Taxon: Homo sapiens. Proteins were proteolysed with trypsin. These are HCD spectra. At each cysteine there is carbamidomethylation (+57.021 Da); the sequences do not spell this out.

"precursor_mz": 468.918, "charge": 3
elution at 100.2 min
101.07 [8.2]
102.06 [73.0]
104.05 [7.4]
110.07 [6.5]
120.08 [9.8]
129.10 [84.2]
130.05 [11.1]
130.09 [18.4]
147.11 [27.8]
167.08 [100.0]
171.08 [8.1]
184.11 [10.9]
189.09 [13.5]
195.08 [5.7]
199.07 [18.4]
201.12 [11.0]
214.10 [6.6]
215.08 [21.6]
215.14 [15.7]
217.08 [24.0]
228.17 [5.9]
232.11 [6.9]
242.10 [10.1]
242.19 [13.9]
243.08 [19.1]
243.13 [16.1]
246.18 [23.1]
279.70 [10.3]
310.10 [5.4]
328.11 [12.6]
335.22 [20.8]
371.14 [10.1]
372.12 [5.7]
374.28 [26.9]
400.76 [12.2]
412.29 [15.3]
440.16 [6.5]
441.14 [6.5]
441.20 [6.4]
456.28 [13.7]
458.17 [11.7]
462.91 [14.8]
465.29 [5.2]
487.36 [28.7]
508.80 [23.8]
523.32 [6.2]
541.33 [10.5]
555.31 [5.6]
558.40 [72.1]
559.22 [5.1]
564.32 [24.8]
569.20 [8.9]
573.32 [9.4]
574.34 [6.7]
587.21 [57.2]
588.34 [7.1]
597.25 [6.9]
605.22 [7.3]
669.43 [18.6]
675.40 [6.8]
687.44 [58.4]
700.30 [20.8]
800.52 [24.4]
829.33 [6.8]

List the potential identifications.
QMESELEALKVK
Reliability: 0.99
Other candidates: none

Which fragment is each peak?
| m/z | ion |
|---|---|
| 129.10 | y1-18 |
| 102.06 | Imm-E |
| 558.40 | y5 |
| 687.44 | y6 |
| 587.21 | b5-18 |
| 487.36 | y4 |
| 147.11 | y1 |
| 374.28 | y3 |
| 564.32 | y10-18^2 |
| 800.52 | y7 |
| 217.08 | int. ES |
| 508.80 | y9^2 |
| 246.18 | y2 |
| 335.22 | y6-18^2 |
| 700.30 | b6-18 |
| 243.08 | b2-17 |
| 669.43 | y6-18 |
| 130.09 | y1-17 |
| 199.07 | int. ES-18 |
| 243.13 | int. EL |
| 215.14 | int. EL-28 |
| 412.29 | int. ALKV |
| 462.91 | p-18^3 |
| 242.19 | int. LK |
| 456.28 | y8-18^2 |
| 189.09 | int. ES-28 |
| 400.76 | y7^2 |
| 458.17 | b4-18 |
| 279.70 | y5^2 |
| 371.14 | b3-18 |
| 242.10 | b2-18 |
| 573.32 | y10^2 |
| 101.07 | a1 |
| 104.05 | Imm-M |
| 605.22 | b5 |
| 232.11 | a2 |
| 829.33 | b7-18 |
| 228.17 | y2-18 |
| 372.12 | b3-17 |
| 465.29 | y8^2 |

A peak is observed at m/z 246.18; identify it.
m/z 246.18, ion y2, the last 2 residues (VK), charge 1+.

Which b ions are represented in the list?
b5.

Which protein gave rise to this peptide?
Serine/threonine-protein kinase MRCK beta (CDC42BPB, Q9Y5S2), residues 656 to 667.